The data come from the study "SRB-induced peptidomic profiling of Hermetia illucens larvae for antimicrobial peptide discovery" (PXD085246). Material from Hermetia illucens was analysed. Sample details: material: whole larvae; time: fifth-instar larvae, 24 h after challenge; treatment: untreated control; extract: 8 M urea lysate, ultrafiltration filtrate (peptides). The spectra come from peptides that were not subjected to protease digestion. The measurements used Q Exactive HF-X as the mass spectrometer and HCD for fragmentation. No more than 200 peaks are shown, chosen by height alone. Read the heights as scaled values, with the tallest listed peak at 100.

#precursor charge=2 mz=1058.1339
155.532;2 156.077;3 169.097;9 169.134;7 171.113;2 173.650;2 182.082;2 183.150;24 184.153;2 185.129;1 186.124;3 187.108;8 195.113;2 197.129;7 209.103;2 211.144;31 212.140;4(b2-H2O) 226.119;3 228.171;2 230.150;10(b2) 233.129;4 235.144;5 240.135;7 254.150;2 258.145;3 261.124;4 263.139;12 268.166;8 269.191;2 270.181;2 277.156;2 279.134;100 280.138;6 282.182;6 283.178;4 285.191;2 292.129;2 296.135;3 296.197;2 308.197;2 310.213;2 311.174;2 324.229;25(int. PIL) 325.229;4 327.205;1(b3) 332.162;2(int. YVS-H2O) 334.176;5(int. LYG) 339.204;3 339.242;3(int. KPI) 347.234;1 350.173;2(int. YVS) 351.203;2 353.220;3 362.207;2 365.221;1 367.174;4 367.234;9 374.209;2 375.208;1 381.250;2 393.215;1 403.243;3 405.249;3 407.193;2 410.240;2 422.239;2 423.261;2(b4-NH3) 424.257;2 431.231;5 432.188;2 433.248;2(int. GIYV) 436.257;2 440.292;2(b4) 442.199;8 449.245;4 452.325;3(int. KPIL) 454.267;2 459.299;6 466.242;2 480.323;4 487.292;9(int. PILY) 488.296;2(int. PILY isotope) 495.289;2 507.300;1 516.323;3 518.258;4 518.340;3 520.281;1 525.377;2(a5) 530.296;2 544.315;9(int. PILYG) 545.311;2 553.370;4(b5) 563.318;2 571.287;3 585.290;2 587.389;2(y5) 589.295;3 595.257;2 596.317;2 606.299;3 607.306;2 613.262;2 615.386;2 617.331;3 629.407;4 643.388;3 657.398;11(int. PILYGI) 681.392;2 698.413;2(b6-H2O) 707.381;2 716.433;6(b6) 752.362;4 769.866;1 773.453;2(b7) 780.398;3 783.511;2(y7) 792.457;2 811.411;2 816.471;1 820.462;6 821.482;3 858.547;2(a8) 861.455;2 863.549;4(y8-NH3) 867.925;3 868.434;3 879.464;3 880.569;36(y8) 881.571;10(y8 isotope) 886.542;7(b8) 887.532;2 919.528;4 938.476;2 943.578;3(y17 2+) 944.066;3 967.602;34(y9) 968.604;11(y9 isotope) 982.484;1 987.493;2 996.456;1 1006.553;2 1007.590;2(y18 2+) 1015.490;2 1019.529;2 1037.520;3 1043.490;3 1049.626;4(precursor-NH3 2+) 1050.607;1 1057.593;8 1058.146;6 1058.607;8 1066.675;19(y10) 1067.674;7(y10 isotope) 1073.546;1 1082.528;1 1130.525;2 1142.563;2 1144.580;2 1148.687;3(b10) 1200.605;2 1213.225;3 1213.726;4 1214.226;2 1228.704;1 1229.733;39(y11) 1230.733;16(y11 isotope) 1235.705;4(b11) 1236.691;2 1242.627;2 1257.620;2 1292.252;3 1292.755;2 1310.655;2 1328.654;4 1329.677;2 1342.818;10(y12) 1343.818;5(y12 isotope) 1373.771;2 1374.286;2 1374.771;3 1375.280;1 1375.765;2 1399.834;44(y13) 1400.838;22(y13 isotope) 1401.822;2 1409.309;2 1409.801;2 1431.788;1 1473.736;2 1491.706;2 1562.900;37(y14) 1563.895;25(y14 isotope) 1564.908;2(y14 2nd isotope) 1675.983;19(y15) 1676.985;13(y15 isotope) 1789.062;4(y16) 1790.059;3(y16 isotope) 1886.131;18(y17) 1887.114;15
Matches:
1. TKPILYGIYVSPPVRSVLL: very high, 99%
Modified residues: none
Chemical formula: C102H167N23O25
Monoisotopic mass: 2114.2503 Da
Precursor mass error: +1.4 ppm
Intensity explained: 46%
Backbone bonds with an ion: 13 of 18
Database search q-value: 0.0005
Neutral mass: 2114.253 Da